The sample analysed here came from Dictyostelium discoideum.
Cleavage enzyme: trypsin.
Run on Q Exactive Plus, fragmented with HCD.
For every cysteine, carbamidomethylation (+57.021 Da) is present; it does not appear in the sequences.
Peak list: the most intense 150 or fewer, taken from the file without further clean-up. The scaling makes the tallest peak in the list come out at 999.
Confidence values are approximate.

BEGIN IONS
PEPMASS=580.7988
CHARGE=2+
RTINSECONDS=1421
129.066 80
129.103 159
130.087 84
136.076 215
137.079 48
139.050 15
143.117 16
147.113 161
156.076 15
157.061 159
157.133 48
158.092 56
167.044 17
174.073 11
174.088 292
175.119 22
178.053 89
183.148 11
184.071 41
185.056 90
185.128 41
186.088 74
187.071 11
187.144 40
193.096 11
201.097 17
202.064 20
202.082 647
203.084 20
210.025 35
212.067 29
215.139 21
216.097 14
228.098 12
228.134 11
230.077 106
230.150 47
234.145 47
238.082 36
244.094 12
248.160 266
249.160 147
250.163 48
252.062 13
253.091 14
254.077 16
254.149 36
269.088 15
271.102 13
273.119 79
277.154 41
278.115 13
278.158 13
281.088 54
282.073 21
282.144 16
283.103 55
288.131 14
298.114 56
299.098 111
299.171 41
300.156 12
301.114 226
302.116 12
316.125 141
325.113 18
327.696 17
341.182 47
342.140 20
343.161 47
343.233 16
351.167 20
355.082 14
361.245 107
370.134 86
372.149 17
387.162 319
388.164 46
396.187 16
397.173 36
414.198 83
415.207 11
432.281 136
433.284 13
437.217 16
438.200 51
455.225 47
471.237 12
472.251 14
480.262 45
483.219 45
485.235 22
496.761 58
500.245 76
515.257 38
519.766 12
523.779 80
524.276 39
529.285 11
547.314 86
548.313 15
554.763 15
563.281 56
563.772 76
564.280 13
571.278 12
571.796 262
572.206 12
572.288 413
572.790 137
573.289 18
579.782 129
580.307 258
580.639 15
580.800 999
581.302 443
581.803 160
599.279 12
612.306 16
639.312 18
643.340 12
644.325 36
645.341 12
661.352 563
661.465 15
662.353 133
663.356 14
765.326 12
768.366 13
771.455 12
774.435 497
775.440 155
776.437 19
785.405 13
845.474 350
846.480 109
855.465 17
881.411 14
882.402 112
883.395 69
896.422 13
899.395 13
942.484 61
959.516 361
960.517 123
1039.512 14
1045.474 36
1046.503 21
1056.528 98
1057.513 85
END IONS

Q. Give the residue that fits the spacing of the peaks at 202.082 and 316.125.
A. Gap 114.043: asparagine (N), residue mass 114.043.

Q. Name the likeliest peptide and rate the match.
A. NSNAINDALTK - 99%

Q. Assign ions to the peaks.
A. {"129.103": "y1-H2O", "130.087": "y1-NH3", "147.113": "y1", "157.133": "internal-AI-CO", "158.092": "internal-NA-CO", "174.088": "a2", "184.071": "b2-H2O", "185.056": "b2-NH3", "185.128": "internal-AI", "186.088": "internal-NA", "187.071": "internal-DA", "187.144": "internal-LT-CO", "202.082": "b2", "203.084": "b2 M+1", "215.139": "internal-LT", "228.134": "internal-IN", "230.077": "internal-ND", "230.150": "y2-H2O", "248.160": "y2", "273.119": "internal-SNA", "288.131": "a3", "298.114": "b3-H2O", "299.098": "b3-NH3", "299.171": "internal-NAI", "300.156": "internal-DAL", "301.114": "internal-NDA", "302.116": "internal-NDA M+1", "316.125": "b3", "343.161": "internal-IND", "343.233": "y3-H2O", "361.245": "y3", "370.134": "b4-NH3", "387.162": "b4", "388.164": "b4 M+1", "414.198": "internal-AIND", "432.281": "y4", "433.284": "y4 M+1", "472.251": "a5", "480.262": "y9++", "483.219": "b5-NH3", "500.245": "b5", "523.779": "y10++", "524.276": "y10++ M+1", "547.314": "y5", "548.313": "y5 M+1", "571.796": "precursor-H2O++", "572.288": "precursor-NH3++", "572.790": "precursor-NH3++ M+1", "573.289": "precursor-NH3++ M+2", "580.800": "precursor++", "581.302": "precursor++ M+1", "581.803": "precursor++ M+2", "643.340": "y6-H2O", "644.325": "y6-NH3", "661.352": "y6", "662.353": "y6 M+1", "663.356": "y6 M+2", "774.435": "y7", "775.440": "y7 M+1", "776.437": "y7 M+2", "845.474": "y8", "846.480": "y8 M+1", "942.484": "y9-NH3", "959.516": "y9", "960.517": "y9 M+1"}